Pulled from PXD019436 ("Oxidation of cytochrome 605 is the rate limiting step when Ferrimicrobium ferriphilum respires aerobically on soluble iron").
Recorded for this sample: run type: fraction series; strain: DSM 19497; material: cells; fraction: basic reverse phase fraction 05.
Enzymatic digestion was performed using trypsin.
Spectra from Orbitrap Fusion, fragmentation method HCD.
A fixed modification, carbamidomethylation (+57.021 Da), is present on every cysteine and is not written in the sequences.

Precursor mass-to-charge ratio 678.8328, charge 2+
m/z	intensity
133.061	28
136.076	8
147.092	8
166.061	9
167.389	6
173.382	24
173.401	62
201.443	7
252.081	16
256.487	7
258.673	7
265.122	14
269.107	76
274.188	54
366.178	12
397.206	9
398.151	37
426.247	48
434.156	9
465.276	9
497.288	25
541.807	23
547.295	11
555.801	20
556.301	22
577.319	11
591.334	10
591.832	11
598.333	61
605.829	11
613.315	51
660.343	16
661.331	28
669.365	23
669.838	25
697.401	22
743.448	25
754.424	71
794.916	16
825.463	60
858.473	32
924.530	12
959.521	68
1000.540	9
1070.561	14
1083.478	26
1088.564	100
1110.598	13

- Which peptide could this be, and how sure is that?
  MHETN(deam)GLLADVR
Conf.: 98%

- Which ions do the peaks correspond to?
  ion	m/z
b2	269.107
y2	274.188
b3	398.151
y11^2+	613.315
y7	743.448
y8	858.473
y9	959.521
y10-H2O	1070.561
b10	1083.478
y10	1088.564